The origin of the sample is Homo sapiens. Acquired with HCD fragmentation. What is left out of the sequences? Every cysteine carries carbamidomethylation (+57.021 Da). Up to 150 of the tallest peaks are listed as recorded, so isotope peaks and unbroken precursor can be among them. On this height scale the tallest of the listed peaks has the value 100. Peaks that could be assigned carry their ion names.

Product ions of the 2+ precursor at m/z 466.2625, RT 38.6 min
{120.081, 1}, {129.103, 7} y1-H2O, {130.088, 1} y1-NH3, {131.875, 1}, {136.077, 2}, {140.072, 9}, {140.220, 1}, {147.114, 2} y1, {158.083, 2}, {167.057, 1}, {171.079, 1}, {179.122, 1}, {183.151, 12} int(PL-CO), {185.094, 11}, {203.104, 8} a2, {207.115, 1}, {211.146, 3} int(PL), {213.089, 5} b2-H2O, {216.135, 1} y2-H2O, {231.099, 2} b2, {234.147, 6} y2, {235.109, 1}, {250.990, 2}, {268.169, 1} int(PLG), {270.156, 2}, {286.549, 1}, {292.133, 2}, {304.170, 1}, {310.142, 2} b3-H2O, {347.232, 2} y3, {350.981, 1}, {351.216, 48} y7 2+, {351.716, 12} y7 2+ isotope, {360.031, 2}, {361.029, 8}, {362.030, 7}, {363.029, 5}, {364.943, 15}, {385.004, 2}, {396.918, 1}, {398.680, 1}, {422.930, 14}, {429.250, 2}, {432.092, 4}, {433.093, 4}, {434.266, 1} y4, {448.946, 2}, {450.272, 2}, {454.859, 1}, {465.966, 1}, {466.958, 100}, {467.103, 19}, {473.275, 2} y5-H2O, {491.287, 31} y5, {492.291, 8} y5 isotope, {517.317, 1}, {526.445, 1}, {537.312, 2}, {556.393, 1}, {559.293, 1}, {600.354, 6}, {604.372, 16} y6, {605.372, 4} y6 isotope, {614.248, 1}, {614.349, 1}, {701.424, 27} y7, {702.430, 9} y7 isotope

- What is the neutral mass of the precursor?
  From (m/z − 1.00728) × 2 we get 930.510 Da.

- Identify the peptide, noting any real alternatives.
  ETPLGSLSK, almost certain

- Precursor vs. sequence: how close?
  The error is +8.8 ppm relative to the theoretical m/z of 466.2584.

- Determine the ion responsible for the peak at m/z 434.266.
  The peak at m/z 434.266 is the ion y4, which here means the last 4 residues (SLSK), charge 1+.

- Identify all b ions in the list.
  b2.

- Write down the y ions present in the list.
  y1, y2, y3, y4, y5, y6 and y7.